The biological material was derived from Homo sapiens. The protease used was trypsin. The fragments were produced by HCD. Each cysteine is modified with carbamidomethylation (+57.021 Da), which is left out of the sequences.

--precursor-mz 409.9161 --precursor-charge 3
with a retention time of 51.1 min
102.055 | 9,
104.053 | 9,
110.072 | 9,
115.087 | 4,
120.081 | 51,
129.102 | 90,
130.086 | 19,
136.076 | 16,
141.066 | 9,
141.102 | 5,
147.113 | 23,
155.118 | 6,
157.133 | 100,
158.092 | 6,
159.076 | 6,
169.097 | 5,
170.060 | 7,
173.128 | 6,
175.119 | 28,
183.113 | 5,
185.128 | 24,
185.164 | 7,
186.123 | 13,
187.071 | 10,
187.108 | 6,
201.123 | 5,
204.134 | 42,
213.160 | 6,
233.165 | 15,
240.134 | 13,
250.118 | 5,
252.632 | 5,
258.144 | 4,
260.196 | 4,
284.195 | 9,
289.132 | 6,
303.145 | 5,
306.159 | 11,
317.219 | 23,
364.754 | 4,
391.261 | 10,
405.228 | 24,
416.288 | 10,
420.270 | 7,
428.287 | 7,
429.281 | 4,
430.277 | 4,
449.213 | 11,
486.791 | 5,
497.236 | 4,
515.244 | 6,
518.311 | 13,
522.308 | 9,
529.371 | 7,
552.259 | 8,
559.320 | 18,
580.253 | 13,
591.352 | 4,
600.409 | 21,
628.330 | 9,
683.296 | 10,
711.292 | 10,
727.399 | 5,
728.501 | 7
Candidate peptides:
1. ALADEKALVLGK (99%)
Mods: none; Monoisotopic mass: 1226.7234 Da; Error: +2.5 ppm; Backbone bonds with an ion: 10 of 11; Protein: B-cell lymphoma/leukemia 11B (BCL11B, Q9C0K0); Species: Homo sapiens; Order not fixed by the main ion series: A1-L2
Marked peaks: a_2 (157.133), y_1-H2O (129.102), y_2 (204.134), b_2 (185.128), y_3 (317.219), y_1 (147.113), y_6 (600.409), y_1-NH3 (130.086), y_2-H2O (186.123), b_6-NH3^2+ (306.159), y_4 (416.288), b_6 (628.330), immonium E (102.055), y_10^2+ (522.308), int ALV (284.195), y_7 (728.501), y_5 (529.371), y_8-H2O^2+ (420.270), y_2-NH3 (187.108), y_9^2+ (486.791), y_7^2+ (364.754), y_8^2+ (429.281)